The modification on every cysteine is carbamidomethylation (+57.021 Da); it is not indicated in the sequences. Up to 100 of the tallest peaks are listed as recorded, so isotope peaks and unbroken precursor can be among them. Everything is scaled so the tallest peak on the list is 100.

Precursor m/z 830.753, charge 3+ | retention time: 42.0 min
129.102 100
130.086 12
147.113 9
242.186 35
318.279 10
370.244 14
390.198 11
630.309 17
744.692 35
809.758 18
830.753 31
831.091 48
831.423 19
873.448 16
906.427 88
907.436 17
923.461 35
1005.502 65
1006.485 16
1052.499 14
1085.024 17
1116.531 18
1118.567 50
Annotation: 129.102 is y1-H2O, 906.427 is y8, 1005.502 is y9, 831.091 is parent+++ isotope, 923.461 is y16++, 242.186 is b2, 830.753 is parent+++, 831.423 is parent+++ 2nd isotope, 1116.531 is y19-NH3++, 907.436 is y8 isotope, 873.448 is b7, 370.244 is b3, 1052.499 is y18-NH3++, 130.086 is y1-NH3, 390.198 is y3, 147.113 is y1
Best match: LKQQM(+15.99)LDQEELLVSTRGDNEK, probability 0.99
Modifications: oxidation on M5
Elemental formula: C103H176N30O39S
Monoisotopic mass: 2489.2432 Da
Matched intensity: 77%
Taxon: Homo sapiens

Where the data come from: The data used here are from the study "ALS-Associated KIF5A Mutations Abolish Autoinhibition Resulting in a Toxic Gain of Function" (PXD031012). The sample originates from Homo sapiens. Sample conditions: strain: SK-N-AS; material: cell lysate; genotype: V5-KIF5A wild type; treatment: anti-V5 immunoprecipitation; time: 24 h after transfection; extract: V5 immunoprecipitate eluate; method: nanoLC C18, positive mode, DDA, Q Exactive. The proteins underwent trypsin digestion.